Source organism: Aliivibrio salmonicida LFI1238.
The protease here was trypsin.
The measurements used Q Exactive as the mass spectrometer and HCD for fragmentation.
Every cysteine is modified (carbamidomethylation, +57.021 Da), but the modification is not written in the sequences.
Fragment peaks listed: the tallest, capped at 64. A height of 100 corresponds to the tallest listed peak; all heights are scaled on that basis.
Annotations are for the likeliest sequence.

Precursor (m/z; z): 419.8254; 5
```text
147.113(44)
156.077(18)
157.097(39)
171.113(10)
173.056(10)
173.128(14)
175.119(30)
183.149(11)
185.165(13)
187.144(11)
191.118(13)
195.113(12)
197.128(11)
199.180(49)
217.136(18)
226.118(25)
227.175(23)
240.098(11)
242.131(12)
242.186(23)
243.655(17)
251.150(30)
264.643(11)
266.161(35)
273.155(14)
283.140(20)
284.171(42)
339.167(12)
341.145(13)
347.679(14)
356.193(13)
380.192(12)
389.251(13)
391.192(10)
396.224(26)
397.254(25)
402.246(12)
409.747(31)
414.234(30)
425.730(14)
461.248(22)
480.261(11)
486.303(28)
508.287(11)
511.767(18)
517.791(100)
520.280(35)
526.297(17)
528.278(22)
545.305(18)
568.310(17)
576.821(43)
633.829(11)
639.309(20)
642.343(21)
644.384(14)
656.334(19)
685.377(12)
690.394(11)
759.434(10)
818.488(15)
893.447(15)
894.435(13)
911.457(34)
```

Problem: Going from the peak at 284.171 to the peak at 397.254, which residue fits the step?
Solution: A residue mass of 113.084, that of leucine or isoleucine (L/I), matches the observed gap of 113.083.

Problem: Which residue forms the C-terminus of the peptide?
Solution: Lysine (K).

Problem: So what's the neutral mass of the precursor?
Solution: First m/z − 1.00728, then × 5: 2094.091 Da.

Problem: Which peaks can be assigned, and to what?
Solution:
* 147.113 = y1
* 576.821 = y9++
* 284.171 = y2
* 157.097 = b2
* 520.280 = y8++
* 266.161 = y2-H2O
* 911.457 = y7
* 414.234 = internal GDKL
* 397.254 = y3
* 642.343 = y10++
* 511.767 = y8-NH3++
* 526.297 = y4
* 568.310 = y9-NH3++
* 893.447 = y7-H2O
* 894.435 = y7-NH3
* 356.193 = internal LNQ
* 380.192 = internal ELH
* 508.287 = y4-H2O
* 633.829 = y10-NH3++

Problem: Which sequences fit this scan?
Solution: GVGDKLNQMLKEQQELHK [near certain]

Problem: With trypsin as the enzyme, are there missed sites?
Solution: 2: after K5 and K11.

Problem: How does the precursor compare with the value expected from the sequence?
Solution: The calculated m/z comes out at 419.8251, for an error of +0.7 ppm.